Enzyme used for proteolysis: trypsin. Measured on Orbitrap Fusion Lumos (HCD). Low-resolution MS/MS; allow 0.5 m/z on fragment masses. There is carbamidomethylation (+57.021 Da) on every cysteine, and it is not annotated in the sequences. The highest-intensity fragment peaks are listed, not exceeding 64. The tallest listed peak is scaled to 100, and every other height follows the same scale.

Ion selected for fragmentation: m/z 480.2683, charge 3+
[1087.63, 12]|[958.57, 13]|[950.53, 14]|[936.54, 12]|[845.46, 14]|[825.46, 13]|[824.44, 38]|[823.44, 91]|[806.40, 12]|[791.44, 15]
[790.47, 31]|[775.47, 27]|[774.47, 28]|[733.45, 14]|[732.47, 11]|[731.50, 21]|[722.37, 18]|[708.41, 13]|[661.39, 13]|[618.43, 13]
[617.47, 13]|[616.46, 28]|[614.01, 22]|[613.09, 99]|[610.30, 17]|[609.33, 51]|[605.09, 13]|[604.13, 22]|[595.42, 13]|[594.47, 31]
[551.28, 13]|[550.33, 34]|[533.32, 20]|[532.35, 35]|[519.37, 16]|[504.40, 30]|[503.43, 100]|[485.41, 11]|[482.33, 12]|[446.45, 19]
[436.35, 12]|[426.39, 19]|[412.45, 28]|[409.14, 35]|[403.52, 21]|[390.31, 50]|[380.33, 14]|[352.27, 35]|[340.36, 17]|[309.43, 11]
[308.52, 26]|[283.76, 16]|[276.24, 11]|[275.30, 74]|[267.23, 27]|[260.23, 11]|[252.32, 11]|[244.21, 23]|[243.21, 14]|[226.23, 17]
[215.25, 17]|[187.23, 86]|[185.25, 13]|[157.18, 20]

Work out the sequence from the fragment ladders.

The precursor at m/z 480.2683 with charge 3+ has a neutral mass of 1437.783 Da.

From the C-terminus, the y series, with water plus one proton (19.018) as its origin:
y2 275.30: +256.28 = tentatively K/Q + K/Q
y3 390.31: +115.01 = D
y4 503.43: +113.12 = L/I
y5 616.46: +113.03 = L/I
y6 731.50: +115.04 = D
y7 845.46: +113.96 = N
y8 958.57: +113.11 = L/I
y9 1087.63: +129.06 = E
Step from the final y ion to the whole peptide (MH+): 351.16 = unidentified residues

From a start of one proton (1.007), the b ions read from the N-terminal end:
b2 215.25: +214.24 = a gap, perhaps D + V, or L/I + T
b3 352.27: +137.02 = H
b5 594.47: +242.20 = a gap, perhaps E + L/I, or K/Q + N
b6 708.41: +113.94 = N
b7 823.44: +115.03 = D
b8 936.54: +113.10 = L/I

From these steps alone: [214.24]HELNDLLD[256.28]. L is written for L/I.

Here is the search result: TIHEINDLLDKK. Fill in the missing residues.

Gap 214.24 -> TI (214.132)
Gap 256.28 -> KK (256.190)
Peptide mass: 1437.783 Da (calculated).

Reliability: 99%
Annotation: y4 at 503.43; y10++ at 613.09; b7 at 823.44; a2 at 187.23; y2 at 275.30; y3 at 390.31; b7 13C at 824.44; b3 at 352.27; y10+++ at 409.14; b5 at 594.47; y4 13C at 504.40; y5 at 616.46; b7++ at 412.45; y6 at 731.50; b2 at 215.25; y7 at 845.46; y8 at 958.57; b6 at 708.41; y5 13C at 617.47; b5 13C at 595.42; b8 at 936.54; y9 at 1087.63; y6 13C at 732.47; y4-H2O at 485.41; y4++ at 252.32